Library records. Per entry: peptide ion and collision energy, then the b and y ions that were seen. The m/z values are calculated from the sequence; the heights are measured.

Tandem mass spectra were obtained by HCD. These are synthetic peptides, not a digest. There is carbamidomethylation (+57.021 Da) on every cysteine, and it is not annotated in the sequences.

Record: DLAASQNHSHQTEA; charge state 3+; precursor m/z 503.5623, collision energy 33
640.7844, 999 y12^2
229.1183, 686 b2
605.2658, 426 y11^2
569.7473, 342 y10^2
320.1452, 129 y3
300.1554, 122 b3
923.3966, 63 y8
809.3536, 63 y7
526.2312, 62 y9^2
219.0975, 61 y2
672.2947, 56 y6
448.2038, 53 y4

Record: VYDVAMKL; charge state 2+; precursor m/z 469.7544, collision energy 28
676.3698, 999 y6
839.4332, 473 y7
260.1969, 458 y2
378.1660, 364 b3
263.1390, 328 b2
462.2745, 319 y4
561.3429, 257 y5
391.2374, 217 y3
132.1019, 49 y1
420.2202, 33 y7^2
548.2715, 33 b5
477.2344, 19 b4
679.3120, 10 b6
281.1751, 2 y5^2
807.4069, 2 b7

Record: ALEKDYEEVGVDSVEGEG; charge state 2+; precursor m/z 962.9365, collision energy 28
1077.5099, 999 b9
978.4415, 701 b8
1134.5314, 625 b10
1233.5997, 537 b11
849.3989, 454 b7
391.1460, 425 y4
567.7693, 338 b10^2
557.2930, 312 b5
720.3563, 287 b6
185.1284, 229 b2
848.3632, 217 y9
1348.6267, 190 b12
718.3330, 183 b13^2
262.1034, 182 y3
1534.7272, 182 b14
1435.6587, 181 b13
205.0819, 167 y2
490.2144, 145 y5
674.8170, 126 b12^2
947.4316, 104 y10
314.1711, 94 b3
1663.7698, 91 b15
577.2464, 76 y6
692.2733, 59 y7
442.2660, 56 b4

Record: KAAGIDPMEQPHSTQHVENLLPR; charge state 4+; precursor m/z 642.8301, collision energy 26
764.4050, 999 y13^2
638.3112, 798 b12^2
671.6705, 767 y17^3
741.4254, 750 y6
639.3196, 658 y16^3
790.3937, 352 y21^3
556.3090, 350 b6
864.9097, 336 b16^2
509.9391, 329 y13^3
576.9423, 325 b16^3
913.4448, 320 b9
1064.5156, 310 y18^2
1007.0022, 279 y17^2
647.3491, 274 y11^2
110.0708, 243 imm H
784.4022, 227 b8
796.3803, 221 b15^2
814.0728, 211 y22^3
840.4938, 199 y7
200.1394, 197 b2
766.7147, 184 y20^3
441.2820, 177 b5
272.1717, 172 y2
710.0129, 168 y18^3
1041.5034, 149 b10
612.3828, 144 y5
690.9936, 142 b19^3
715.8786, 130 y12^2
327.1845, 122 b7^2
892.9556, 118 y15^2
914.4440, 113 b17^2
681.8271, 98 b13^2
175.1190, 89 y1

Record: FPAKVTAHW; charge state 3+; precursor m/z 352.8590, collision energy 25
455.2507, 999 y8^2
613.3093, 159 y5
406.7243, 147 y7^2
514.2408, 131 y4
741.4042, 125 y6
342.1561, 110 y2
812.4413, 89 y7
205.0972, 87 y1
371.2057, 80 y6^2
413.1932, 44 y3
245.1284, 22 b2
444.2605, 16 b4
426.7400, 10 b8^2
316.1656, 9 b3
257.6241, 6 y4^2
715.4138, 5 b7
307.1583, 4 y5^2
272.1681, 3 b5^2
543.3289, 3 b5
222.6339, 2 b4^2

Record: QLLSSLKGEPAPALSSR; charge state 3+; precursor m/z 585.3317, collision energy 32
630.3569, 999 y6
315.6821, 594 y6^2
798.4468, 506 y8
242.1499, 323 b2
533.3042, 246 y5
355.2340, 243 b3
984.5109, 233 y10
756.9227, 200 y15^2
700.3806, 200 y14^2
462.2671, 184 y4
701.3940, 140 y7
175.1190, 133 y1
556.8066, 82 y11^2
349.1830, 81 y3
399.7271, 75 y8^2
351.2007, 59 y7^2
927.4894, 54 y9
642.3821, 51 b6
656.8646, 45 y13^2

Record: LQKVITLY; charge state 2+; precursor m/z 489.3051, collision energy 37
182.0812, 999 y1
242.1499, 334 b2
469.3133, 333 b4
295.1652, 221 y2
683.4450, 197 b6
582.3973, 122 b5
370.2449, 109 b3
736.4603, 76 y6
796.5291, 23 b7
509.2970, 22 y4
864.5189, 20 y7

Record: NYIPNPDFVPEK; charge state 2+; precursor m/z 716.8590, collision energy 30
1042.5204, 999 y9
278.1135, 538 b2
391.1976, 500 b3
831.4247, 241 y7
373.2082, 237 y3
521.7639, 128 y9^2
1155.6045, 87 y10
147.1128, 77 y1
578.3058, 56 y10^2
472.2766, 31 y4
945.4677, 26 y8
619.3450, 22 y5
699.3461, 20 b6

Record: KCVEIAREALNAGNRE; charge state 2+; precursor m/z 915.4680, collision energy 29
657.3497, 999 y12^2
841.9414, 960 b15^2
844.4272, 573 y8
973.4697, 259 y9
546.2631, 253 y5
517.2439, 245 b4
986.5088, 243 b8
771.4052, 235 y14^2
630.3279, 223 b5
660.3060, 193 y6
475.2259, 183 y4
304.1616, 178 y2
857.4662, 153 b7
1170.6300, 147 b10
763.8908, 137 b14^2
1057.5459, 136 b9
773.3900, 129 y7
1284.6729, 114 b11
678.3586, 112 b12^2
289.1329, 104 b2
600.8076, 86 y11^2
388.2013, 86 b3
701.3651, 74 b6

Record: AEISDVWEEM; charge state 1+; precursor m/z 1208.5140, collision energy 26
615.2985, 999 b6
930.4203, 753 b8
801.3777, 652 b7
594.2228, 572 y4
516.2300, 488 b5
1059.4629, 393 b9
279.1009, 134 y2
314.1711, 129 b3
693.2913, 79 y5
201.0870, 78 b2
408.1435, 73 y3
895.3502, 38 y7